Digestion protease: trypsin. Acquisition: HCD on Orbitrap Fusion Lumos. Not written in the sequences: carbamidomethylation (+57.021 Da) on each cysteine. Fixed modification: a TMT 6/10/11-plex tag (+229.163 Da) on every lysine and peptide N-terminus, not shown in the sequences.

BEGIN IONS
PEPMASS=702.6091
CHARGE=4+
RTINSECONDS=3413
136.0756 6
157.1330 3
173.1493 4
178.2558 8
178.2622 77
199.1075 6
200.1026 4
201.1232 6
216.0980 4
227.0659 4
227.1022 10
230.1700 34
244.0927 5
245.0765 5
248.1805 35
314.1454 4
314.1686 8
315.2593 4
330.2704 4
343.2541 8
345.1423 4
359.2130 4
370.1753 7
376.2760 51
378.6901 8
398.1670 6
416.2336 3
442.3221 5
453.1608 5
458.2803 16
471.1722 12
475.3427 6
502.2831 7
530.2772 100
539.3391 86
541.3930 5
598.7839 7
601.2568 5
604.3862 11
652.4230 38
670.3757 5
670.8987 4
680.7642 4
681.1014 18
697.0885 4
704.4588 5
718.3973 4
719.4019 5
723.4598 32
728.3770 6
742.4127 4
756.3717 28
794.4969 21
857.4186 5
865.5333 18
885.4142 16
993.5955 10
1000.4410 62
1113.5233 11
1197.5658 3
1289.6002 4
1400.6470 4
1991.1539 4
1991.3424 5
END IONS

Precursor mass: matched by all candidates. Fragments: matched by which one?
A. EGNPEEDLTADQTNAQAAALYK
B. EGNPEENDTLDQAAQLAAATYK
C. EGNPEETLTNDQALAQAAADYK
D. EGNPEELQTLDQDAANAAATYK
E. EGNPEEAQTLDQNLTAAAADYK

Answer: A
The matched b and y ions number 15 for A, 7 for B, 7 for C, 7 for D and 7 for E.

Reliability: almost certain
Fragment ions: 136.08 (Imm-Y), 199.11 (internal-PE-CO), 200.10 (internal-AQ), 216.10 (internal-TN), 227.07 (internal-ED-H2O), 227.10 (internal-PE), 230.17 (tag ion), 244.09 (internal-DQ), 245.08 (internal-ED), 314.15 (internal-NAQ), 345.14 (internal-DQT), 359.21 (b1), 376.28 (y1), 398.17 (internal-GNPE), 416.23 (b2), 471.17 (internal-PEED), 502.28 (a3), 530.28 (b3), 539.34 (y2), 652.42 (y3), 723.46 (y4), 728.38 (a5), 756.37 (b5), 794.50 (y5), 857.42 (a6), 865.53 (y6), 885.41 (b6), 993.60 (y7), 1000.44 (b7), 1113.52 (b8), 1400.65 (b11)